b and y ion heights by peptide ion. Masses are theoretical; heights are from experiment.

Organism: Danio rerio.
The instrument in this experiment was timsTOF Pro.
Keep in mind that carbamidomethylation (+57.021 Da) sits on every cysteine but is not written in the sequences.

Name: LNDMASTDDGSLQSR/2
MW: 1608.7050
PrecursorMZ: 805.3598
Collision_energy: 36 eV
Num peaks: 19
228.1343 44 b2
262.1510 22 y2
343.1612 97 b3
390.2096 21 y3
474.2017 52 b4
503.2936 23 y4
545.2388 60 b5
590.3256 26 y5
632.2708 61 b6
647.3471 100 y6
762.3741 40 y7
877.4010 42 y8
963.3724 9 b9
978.4487 21 y9
1020.3939 11 b10
1065.4807 31 y10
1136.5178 28 y11
1348.5685 9 b13
1382.5852 28 y13

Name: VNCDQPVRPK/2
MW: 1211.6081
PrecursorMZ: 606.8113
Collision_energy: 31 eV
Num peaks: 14
214.1186 18 b2
244.1656 33 y2
374.1493 75 b3
400.2667 53 y3
489.1762 37 b4
499.3351 100 y4
596.3879 59 y5
617.2348 24 b5
714.2875 29 b6
724.4464 16 y6
813.3560 10 b7
839.4734 53 y7
969.4571 51 b8
999.5040 16 y8

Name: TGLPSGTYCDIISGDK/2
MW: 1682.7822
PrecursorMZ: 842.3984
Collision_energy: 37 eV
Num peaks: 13
272.1605 100 b3
319.1612 90 y3
369.2133 58 b4
406.1932 65 y4
456.2453 56 b5
513.2667 85 b6
519.2773 81 y5
614.3144 17 b7
777.3777 44 b8
907.4189 48 y8
1052.4353 17 b10
1070.4823 54 y9
1412.6362 17 y13

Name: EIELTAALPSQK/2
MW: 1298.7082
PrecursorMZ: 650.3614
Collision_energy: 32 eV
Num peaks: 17
243.1339 2 b2
275.1714 15 y2
362.2034 12 y3
372.1765 43 b3
459.2562 100 y4
485.2606 27 b4
572.3402 36 y5
586.3083 11 b5
643.3774 62 y6
657.3454 12 b6
714.4145 51 y7
728.3825 3 b7
815.4622 63 y8
841.4666 5 b8
928.5462 22 y9
938.5193 6 b9
1057.5887 19 y10

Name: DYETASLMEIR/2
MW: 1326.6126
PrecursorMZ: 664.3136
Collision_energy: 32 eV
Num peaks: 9
279.0975 32 b2
408.1401 100 b3
417.2456 58 y3
661.3702 79 y5
667.2570 13 b6
748.4022 39 y6
819.4393 13 y7
920.4870 52 y8
1049.5295 13 y9

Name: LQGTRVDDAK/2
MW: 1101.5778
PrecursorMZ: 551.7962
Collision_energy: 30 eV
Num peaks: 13
218.1499 40 y2
333.1768 24 y3
448.2038 33 y4
547.2722 60 y5
556.3202 29 b5
655.3886 10 b6
703.3734 48 y6
770.4155 57 b7
804.4210 12 y7
861.4424 94 y8
885.4424 100 b8
956.4796 64 b9
989.5010 43 y9

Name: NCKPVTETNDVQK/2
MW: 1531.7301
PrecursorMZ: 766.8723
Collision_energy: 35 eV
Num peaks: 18
275.0808 48 b2
275.1714 40 y2
374.2398 11 y3
403.1758 100 b3
489.2668 28 y4
500.2286 38 b4
599.2970 48 b5
603.3097 25 y5
700.3447 33 b6
704.3574 40 y6
829.3873 29 b7
833.4000 12 y7
930.4349 41 b8
934.4476 10 y8
1033.5160 11 y9
1130.5688 76 y10
1159.5048 37 b10
1258.5732 34 b11

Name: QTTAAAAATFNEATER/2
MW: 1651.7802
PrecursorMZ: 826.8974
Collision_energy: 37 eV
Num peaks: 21
230.1135 46 b2
304.1616 67 y2
331.1612 44 b3
402.1983 59 b4
405.2092 22 y3
473.2354 55 b5
476.2463 35 y4
544.2726 100 b6
605.2889 52 y5
615.3097 72 b7
686.3468 62 b8
719.3318 74 y6
787.3945 17 b9
866.4003 52 y7
934.4629 43 b10
967.4479 48 y8
1038.4851 40 y9
1048.5059 28 b11
1109.5222 30 y10
1180.5593 15 y11
1322.6335 57 y13

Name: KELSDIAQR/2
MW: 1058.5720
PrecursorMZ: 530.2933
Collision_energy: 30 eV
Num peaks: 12
258.1448 56 b2
303.1775 29 y2
371.2289 57 b3
374.2146 71 y3
458.2609 64 b4
487.2987 31 y4
573.2878 43 b5
602.3256 16 y5
686.3719 13 b6
689.3577 86 y6
802.4418 100 y7
931.4843 61 y8

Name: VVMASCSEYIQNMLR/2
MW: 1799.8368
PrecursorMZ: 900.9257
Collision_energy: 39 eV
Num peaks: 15
330.1846 61 b3
401.2217 56 b4
419.2435 91 y3
488.2537 23 b5
533.2864 79 y4
648.2844 64 b6
661.3450 100 y5
735.3164 30 b7
774.4291 32 y6
937.4924 56 y7
1027.4224 55 b9
1066.5350 18 y8
1153.5670 77 y9
1400.6296 14 y11
1602.7073 98 y13

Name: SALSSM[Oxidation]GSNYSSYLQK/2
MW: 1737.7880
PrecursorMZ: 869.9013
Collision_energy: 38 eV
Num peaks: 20
272.1605 13 b3
275.1714 52 y2
359.1925 48 b4
388.2554 14 y3
446.2245 46 b5
551.3188 100 y4
593.2599 61 b6
638.3508 60 y5
650.2814 53 b7
725.3828 63 y6
737.3134 44 b8
851.3564 28 b9
888.4462 54 y7
1002.4891 34 y8
1014.4197 10 b10
1089.5211 10 y9
1101.4517 11 b11
1146.5426 37 y10
1293.5780 11 y11
1467.6421 38 y13